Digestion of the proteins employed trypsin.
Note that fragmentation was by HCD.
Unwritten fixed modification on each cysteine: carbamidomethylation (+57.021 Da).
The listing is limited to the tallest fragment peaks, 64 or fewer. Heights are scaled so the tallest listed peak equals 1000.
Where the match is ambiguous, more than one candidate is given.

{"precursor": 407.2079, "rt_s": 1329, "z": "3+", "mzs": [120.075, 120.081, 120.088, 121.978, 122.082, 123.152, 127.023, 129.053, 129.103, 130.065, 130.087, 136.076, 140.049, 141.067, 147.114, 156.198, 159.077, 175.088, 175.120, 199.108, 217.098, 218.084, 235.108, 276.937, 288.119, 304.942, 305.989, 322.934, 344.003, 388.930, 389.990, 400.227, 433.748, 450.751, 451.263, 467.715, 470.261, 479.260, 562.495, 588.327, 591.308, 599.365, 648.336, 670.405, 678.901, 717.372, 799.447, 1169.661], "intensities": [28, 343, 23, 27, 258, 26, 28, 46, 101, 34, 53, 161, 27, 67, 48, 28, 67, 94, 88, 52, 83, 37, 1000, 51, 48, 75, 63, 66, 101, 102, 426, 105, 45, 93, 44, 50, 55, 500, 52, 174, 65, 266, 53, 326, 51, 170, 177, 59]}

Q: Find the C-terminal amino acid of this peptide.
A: That is lysine (K).

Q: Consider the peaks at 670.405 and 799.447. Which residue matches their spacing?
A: The difference is 129.042, which corresponds to glutamate (E), residue mass 129.043.

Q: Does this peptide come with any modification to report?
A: The answer is no.

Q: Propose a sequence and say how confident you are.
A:
1. DFGTEAARPQK (high, 99%)

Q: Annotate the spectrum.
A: {"147.114": "y1", "599.365": "y5", "670.405": "y6", "799.447": "y7", "400.227": "y7++", "450.751": "y8++", "479.260": "y9++", "129.103": "y1-H2O", "130.087": "y1-NH3", "470.261": "y9-H2O++", "235.108": "a2", "141.067": "int. GT-H2O", "159.077": "int. GT", "288.119": "int. GTE", "120.081": "Imm-F"}

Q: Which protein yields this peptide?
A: Sclerostin (SOST, Q9BQB4), residues 181 to 191.